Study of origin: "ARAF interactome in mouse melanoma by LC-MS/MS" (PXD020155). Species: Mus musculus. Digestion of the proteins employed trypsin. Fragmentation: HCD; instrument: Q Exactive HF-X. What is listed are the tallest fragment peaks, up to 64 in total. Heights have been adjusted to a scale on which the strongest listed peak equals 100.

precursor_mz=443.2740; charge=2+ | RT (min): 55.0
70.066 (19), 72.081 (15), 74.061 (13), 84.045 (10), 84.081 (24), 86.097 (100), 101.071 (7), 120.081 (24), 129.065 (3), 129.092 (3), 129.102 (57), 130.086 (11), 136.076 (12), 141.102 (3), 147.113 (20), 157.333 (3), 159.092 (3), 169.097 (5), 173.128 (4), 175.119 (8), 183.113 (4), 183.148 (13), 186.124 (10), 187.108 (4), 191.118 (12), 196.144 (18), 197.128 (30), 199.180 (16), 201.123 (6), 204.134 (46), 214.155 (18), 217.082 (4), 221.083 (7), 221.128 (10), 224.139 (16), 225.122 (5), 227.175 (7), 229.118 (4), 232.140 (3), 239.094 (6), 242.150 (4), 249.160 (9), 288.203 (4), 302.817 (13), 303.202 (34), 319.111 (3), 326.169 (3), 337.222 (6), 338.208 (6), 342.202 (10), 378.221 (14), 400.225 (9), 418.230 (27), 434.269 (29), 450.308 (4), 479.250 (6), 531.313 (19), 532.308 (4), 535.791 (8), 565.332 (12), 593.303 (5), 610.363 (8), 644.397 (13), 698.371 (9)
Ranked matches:
1. QLLLDVGK | 99%
Molecular formula: C40H72N10O12
Error: +0.4 ppm
Matched intensity: 64%
Cleavages seen: 6 of 7
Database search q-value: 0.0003
Source protein: PHD finger protein 20-like protein 1 (Phf20l1, Q8CCJ9)
Position in protein: 996-1003
Protein's organism: Mus musculus
Observed mass: 884.533 Da
Peak annotations: imm. V = 72.081, imm. Q-NH3 = 84.045, imm. K-NH3 = 84.081, imm. L/I = 86.097, a1 = 101.071, y1-H2O = 129.102, y1-NH3 = 130.086, y1 = 147.113, y2-H2O = 186.124, y2-NH3 = 187.108, internal LL-CO = 199.180, internal LD-CO = 201.123, y2 = 204.134, a2 = 214.155, b2-H2O = 224.139, b2-NH3 = 225.122, internal LL = 227.175, internal LD = 229.118, b2 = 242.150, y3 = 303.202, b3-H2O = 337.222, b3-NH3 = 338.208, internal LLD = 342.202, y4 = 418.230, p-H2O^2+ = 434.269, b4-H2O = 450.308, y5 = 531.313, b5-H2O = 565.332, y6 = 644.397